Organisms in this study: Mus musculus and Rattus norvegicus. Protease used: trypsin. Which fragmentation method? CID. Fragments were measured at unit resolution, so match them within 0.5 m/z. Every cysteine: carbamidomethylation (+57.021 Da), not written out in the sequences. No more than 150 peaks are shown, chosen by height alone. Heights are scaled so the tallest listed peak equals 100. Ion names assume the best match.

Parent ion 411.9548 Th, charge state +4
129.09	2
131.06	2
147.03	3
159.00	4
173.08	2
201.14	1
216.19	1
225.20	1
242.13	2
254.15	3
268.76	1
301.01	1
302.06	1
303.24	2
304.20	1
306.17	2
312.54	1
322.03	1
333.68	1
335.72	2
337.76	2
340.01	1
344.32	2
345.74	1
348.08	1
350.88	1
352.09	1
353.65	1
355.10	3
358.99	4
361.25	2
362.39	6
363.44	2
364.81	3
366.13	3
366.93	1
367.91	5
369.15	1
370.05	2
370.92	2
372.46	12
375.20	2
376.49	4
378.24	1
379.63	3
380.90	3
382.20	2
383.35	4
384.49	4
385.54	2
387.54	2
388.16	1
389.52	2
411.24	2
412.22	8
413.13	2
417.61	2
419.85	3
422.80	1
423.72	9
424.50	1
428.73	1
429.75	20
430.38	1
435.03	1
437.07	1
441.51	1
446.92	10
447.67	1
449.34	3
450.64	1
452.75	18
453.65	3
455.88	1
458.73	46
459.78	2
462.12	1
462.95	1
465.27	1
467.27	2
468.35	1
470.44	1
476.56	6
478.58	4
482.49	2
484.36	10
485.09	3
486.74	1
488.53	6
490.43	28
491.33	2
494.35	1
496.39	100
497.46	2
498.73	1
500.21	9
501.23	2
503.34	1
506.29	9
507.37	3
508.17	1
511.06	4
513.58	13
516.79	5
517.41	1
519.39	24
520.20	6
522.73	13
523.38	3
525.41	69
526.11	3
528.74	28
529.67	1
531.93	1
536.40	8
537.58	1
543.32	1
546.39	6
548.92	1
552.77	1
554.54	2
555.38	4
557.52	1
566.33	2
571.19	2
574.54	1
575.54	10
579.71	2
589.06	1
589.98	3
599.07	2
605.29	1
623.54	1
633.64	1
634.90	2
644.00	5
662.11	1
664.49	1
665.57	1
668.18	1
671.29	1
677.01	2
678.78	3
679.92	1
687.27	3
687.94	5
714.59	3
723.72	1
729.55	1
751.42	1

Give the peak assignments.
y3 +SKK 362.39; y4 +S 449.34; y5 +S 536.40; y11(2+) 575.54; y12(3+) +H 429.75; y13(3+) +S 458.73; y15(3+) +SL 525.41; b5 496.39; y5-NH3 519.39; b5 M+1 497.46; y5-NH3 M+1 520.20; y5 M+1 537.58

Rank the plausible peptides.
ASLSHSSHSSQSSSKK 99%

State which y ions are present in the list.
y3, y4, y5, y11, y12, y13 and y15.

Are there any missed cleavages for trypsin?
The peptide has 1, after K15.

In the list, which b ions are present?
b5.

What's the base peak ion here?
Peak at m/z 496.39, assigned b5: the first 5 residues (ASLSH), charge 1+.